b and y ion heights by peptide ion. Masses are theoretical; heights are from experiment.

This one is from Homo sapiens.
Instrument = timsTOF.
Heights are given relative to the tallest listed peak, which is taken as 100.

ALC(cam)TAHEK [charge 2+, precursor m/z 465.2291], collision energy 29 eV
> 345.159 67 (b3)
> 413.214 57 (y3)
> 484.251 72 (y4)
> 585.299 63 (y5)
> 745.330 100 (y6)
> 783.345 54 (b7)

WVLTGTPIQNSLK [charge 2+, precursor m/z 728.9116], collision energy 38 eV
> 286.155 72 (b2)
> 347.229 69 (y3)
> 461.272 75 (y4)
> 557.308 70 (b5)
> 589.330 58 (y5)
> 702.414 64 (y6)
> 799.467 100 (y7)
> 900.515 22 (y8)
> 957.536 82 (y9)
> 1058.584 38 (y10)
> 1171.668 21 (y11)

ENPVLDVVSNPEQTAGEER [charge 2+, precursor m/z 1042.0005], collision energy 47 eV
> 341.146 38 (b3)
> 440.214 56 (b4)
> 490.226 18 (y4)
> 553.298 22 (b5)
> 561.263 88 (y5)
> 662.310 17 (y6)
> 668.325 47 (b6)
> 767.393 100 (b7)
> 790.369 54 (y7)
> 866.462 53 (b8)
> 919.412 44 (y8)
> 953.494 27 (b9)
> 1016.464 63 (y9)
> 1130.507 16 (y10)
> 1217.539 41 (y11)
> 1316.608 65 (y12)
> 1415.676 6 (y13)
> 1530.703 15 (y14)

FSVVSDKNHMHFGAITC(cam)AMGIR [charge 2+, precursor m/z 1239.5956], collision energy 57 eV
> 433.245 85 (b4)
> 635.304 69 (b6)
> 707.333 84 (y6)
> 763.398 85 (b7)
> 808.380 15 (y7)
> 921.464 100 (y8)
> 1014.500 87 (b9)
> 1196.591 77 (y11)
> 1333.650 41 (y12)

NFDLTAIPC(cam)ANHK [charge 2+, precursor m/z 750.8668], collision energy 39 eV
> 262.119 25 (b2)
> 284.172 30 (y2)
> 377.146 43 (b3)
> 398.215 20 (y3)
> 469.252 24 (y4)
> 490.230 20 (b4)
> 591.277 22 (b5)
> 629.282 23 (y5)
> 662.314 12 (b6)
> 726.335 100 (y6)
> 775.398 15 (b7)
> 839.419 22 (y7)
> 872.451 28 (b8)
> 910.456 30 (y8)
> 1011.504 38 (y9)
> 1124.588 17 (y10)
> 1217.562 7 (b11)
> 1239.615 26 (y11)

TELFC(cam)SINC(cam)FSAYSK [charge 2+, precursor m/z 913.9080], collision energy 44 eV
> 231.098 49 (b2)
> 344.182 44 (b3)
> 397.208 53 (y3)
> 468.245 42 (y4)
> 491.250 100 (b4)
> 555.277 17 (y5)
> 651.281 83 (b5)
> 702.346 27 (y6)
> 738.313 36 (b6)
> 862.376 27 (y7)
> 965.440 36 (b8)
> 976.419 34 (y8)
> 1089.503 30 (y9)
> 1176.535 63 (y10)
> 1336.566 37 (y11)
> 1483.634 27 (y12)

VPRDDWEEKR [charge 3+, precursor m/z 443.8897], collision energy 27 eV
> 303.214 4 (y2)
> 385.185 83 (b6²⁺)
> 432.257 41 (y3)
> 561.299 38 (y4)
> 567.270 31 (y8²⁺)
> 583.283 48 (b5)
> 615.797 100 (y9²⁺)
> 747.378 25 (y5)
> 769.363 62 (b6)
> 898.405 14 (b7)
> 977.432 34 (y7)

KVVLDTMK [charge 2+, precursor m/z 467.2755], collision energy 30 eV
> 278.153 17 (y2)
> 327.239 15 (b3)
> 379.201 25 (y3)
> 494.228 18 (y4)
> 555.350 12 (b5)
> 607.312 100 (y5)
> 656.398 13 (b6)
> 706.380 42 (y6)
> 787.438 15 (b7)
> 805.449 45 (y7)

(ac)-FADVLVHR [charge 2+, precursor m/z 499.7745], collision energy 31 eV
> 261.123 100 (b2)
> 376.150 34 (b3)
> 411.246 34 (y3)
> 475.219 13 (b4)
> 524.330 97 (y4)
> 588.303 47 (b5)
> 623.399 43 (y5)
> 738.426 81 (y6)
> 809.463 39 (y7)

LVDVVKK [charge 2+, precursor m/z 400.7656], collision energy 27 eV
> 275.208 57 (y2)
> 328.187 24 (b3)
> 374.276 42 (y3)
> 427.255 35 (b4)
> 473.345 39 (y4)
> 588.372 100 (y5)
> 687.440 67 (y6)

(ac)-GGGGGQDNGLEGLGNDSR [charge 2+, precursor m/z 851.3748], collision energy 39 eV
> 262.151 79 (y2)
> 377.178 61 (y3)
> 491.221 100 (y4)
> 548.242 57 (y5)
> 661.326 61 (y6)
> 685.254 53 (b8)
> 718.348 62 (y7)
> 742.275 51 (b9)
> 847.390 35 (y8)
> 855.359 29 (b10)
> 960.474 38 (y9)
> 984.402 16 (b11)
> 1017.496 30 (y10)
> 1041.423 44 (b12)
> 1154.507 31 (b13)
> 1325.572 25 (b15)
> 1440.599 15 (b16)

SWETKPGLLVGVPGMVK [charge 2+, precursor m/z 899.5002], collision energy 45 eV
> 434.243 61 (y4)
> 531.296 60 (y5)
> 630.364 100 (y6)
> 632.304 65 (b5)
> 687.386 8 (y7)
> 786.454 58 (y8)
> 899.462 81 (b8)
> 899.538 63 (y9)
> 1012.546 64 (b9)
> 1069.644 69 (y11)
> 1166.697 35 (y12)

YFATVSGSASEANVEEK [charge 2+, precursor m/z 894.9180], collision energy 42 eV
> 382.176 49 (b3)
> 405.198 81 (y3)
> 483.224 8 (b4)
> 504.266 23 (y4)
> 582.292 25 (b5)
> 669.324 49 (b6)
> 689.346 17 (y6)
> 726.346 28 (b7)
> 813.378 84 (b8)
> 818.389 42 (y7)
> 905.421 71 (y8)
> 1063.490 100 (y10)
> 1120.512 33 (y11)
> 1207.544 49 (y12)
> 1407.660 39 (y14)
> 1478.697 42 (y15)

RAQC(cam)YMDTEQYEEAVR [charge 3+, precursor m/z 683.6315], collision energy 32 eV
> 274.187 48 (y2)
> 345.224 72 (y3)
> 356.204 99 (b3)
> 447.719 53 (y7²⁺)
> 474.267 76 (y4)
> 516.235 60 (b4)
> 578.232 61 (b9²⁺)
> 603.310 66 (y5)
> 679.298 96 (b5)
> 723.792 71 (b11²⁺)
> 766.373 72 (y6)
> 810.339 64 (b6)
> 894.432 67 (y7)
> 925.365 44 (b7)
> 1023.474 70 (y8)
> 1124.522 39 (y9)
> 1155.456 100 (b9)